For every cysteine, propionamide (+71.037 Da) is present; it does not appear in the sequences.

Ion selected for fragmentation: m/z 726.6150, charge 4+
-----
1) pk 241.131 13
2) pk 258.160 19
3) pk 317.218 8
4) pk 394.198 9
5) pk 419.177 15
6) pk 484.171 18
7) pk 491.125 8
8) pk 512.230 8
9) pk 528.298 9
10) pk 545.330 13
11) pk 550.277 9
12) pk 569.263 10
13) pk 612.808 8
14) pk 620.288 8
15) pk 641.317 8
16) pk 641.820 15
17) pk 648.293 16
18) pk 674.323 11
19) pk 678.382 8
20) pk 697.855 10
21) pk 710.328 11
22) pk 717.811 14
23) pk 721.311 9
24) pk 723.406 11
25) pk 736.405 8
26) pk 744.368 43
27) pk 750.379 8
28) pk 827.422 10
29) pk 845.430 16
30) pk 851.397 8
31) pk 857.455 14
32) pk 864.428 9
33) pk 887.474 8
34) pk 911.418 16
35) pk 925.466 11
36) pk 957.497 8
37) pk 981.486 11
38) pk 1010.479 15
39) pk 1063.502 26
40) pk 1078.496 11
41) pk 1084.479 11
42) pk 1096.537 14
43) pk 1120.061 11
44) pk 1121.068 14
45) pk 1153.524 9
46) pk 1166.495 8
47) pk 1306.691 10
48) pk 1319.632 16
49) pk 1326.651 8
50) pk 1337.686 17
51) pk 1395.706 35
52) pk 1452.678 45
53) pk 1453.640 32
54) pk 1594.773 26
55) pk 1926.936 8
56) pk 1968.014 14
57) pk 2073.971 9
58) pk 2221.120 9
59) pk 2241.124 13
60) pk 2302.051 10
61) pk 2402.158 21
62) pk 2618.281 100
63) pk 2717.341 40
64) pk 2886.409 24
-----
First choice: WVGGQHPCFIIAEIGQNHQGDLDVAK
Estimated probability: 90%
Other candidates: none close
Modifications: only the fixed ones | Molecular formula: C129H195N37O38S | Error: +4.3 ppm | Bond coverage: 12 of 25 | Protein match: N-acetylneuraminate-9-phosphate synthase (NANS, Q9NR45) | Residues: 12-37 | Organism: Homo sapiens | Measured neutral mass: 2902.431 Da
Marked peaks:
258.160: a2
317.218: y3
419.177: internal PCF
528.298: y5-NH3
545.330: y5
612.808: y11++
641.317: y12++
648.293: b6-NH3
697.855: y13++
827.422: y8-H2O
845.430: y8
1096.537: y10
1120.061: y20++
1594.773: y15
1968.014: y18
2221.120: y20-H2O
2618.281: y24
2717.341: y25

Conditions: Material from Homo sapiens was analysed. The sample: material: cerebral cortex; clinical group: chronic traumatic encephalopathy; extract: sarkosyl-insoluble fraction. The protease here was trypsin. Spectrometer: timsTOF Pro.